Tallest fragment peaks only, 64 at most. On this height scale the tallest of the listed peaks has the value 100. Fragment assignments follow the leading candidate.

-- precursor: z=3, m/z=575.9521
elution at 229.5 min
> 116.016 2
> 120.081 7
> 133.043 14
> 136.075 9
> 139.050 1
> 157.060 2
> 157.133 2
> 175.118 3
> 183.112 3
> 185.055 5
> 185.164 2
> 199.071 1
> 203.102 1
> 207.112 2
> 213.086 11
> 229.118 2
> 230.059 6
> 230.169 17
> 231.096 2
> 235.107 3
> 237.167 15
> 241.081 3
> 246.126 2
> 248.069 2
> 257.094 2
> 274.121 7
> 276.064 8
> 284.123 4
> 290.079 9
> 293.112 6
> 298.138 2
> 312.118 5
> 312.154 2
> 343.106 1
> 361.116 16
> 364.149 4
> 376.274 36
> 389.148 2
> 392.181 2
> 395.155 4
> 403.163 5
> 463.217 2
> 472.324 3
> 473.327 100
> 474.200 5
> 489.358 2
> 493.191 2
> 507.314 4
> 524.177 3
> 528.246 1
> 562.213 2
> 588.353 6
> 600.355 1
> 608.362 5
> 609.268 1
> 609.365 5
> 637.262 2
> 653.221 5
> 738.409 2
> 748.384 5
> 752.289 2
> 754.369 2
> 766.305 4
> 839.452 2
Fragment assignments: 376.27 y(1) +K[+229.1629], 473.33 y(2) +P, 237.17 y(2)++, 588.35 y(3) +D, 748.38 y(4) +C[+57.0215], 274.12 b(2) +IC[+57.0215], 403.16 b(3) +E, 474.20 b(4) +A, 637.26 b(5) +Y, 766.31 b(6) +E, 246.13 a(2), 609.27 a(5), 207.11 internal-AY-CO, 213.09 internal-DP, 229.12 internal-EV, 235.11 internal-AY, 248.07 internal-C[+57.0215]D-CO, 276.06 internal-C[+57.0215]D, 290.08 internal-C[+57.0215]E, 293.11 internal-YE, 343.11 internal-C[+57.0215]EA-H2O, 361.12 internal-C[+57.0215]EA, 364.15 internal-EAY, 389.15 internal-LC[+57.0215]D, 392.18 internal-YEV, 463.22 internal-AYEV, 493.19 internal-EAYE, 524.18 internal-C[+57.0215]EAY, 133.04 Imm-C(cam), 136.08 Imm-Y, 230.17 cleaved tag
Candidates, best first:
  IC[+57.0215]EAYEVLC[+57.0215]DPK[+229.1629]	almost certain
Modified residues: carbamidomethylation on C2, carbamidomethylation on C9 and a TMT 6/10/11-plex tag on K12 | Theoretical neutral mass: 1724.8316 Da | Bonds covered: 9 of 11 | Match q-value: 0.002

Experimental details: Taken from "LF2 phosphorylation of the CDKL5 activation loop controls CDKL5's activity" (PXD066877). The specimen is from Chlamydomonas reinhardtii. Conditions of this sample: method: TMT 6-plex, Q Exactive Plus. The protein sample was treated with trypsin for digestion. Which fragmentation method? HCD.